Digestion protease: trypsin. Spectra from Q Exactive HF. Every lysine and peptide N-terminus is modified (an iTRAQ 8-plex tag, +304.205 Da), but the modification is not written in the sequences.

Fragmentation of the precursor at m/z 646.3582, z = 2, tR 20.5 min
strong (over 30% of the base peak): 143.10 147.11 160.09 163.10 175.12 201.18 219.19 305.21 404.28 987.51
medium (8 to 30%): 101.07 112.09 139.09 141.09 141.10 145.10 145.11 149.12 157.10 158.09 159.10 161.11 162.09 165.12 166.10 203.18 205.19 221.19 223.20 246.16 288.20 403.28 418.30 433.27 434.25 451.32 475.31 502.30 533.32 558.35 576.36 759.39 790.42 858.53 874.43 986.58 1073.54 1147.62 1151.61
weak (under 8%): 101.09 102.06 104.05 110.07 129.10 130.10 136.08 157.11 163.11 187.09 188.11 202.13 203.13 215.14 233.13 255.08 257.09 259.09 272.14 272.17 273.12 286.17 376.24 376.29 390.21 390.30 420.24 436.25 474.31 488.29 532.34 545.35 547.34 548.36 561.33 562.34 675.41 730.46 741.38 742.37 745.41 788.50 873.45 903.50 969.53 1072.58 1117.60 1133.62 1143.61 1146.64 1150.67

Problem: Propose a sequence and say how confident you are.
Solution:
  IDQELVDR [0.99]

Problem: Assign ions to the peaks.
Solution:
ion	m/z
Imm-Q	101.07
Imm-E	102.06
Imm-R-NH3	112.09
y1-H2O	157.11
y1-NH3	158.09
y1	175.12
y2-H2O	272.14
y2-NH3	273.12
whole tag	305.21
a1	390.30
b1	418.30
y4	502.30
b2	533.32
y6-H2O	741.38
y6-NH3	742.37
y6	759.39
b4	790.42
y7	874.43
b5	903.50
b7	1117.60

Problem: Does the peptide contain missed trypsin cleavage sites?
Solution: Count: 0.

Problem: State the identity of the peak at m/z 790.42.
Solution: At m/z 790.42: b4, corresponding to the first 4 residues (IDQE), charge 1+.

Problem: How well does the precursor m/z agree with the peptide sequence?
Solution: The computed m/z is 646.3616; the error is therefore -5.3 ppm.

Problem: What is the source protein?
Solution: Tryptophan--tRNA ligase, cytoplasmic (A0A3Q1F441), residues 118 to 125.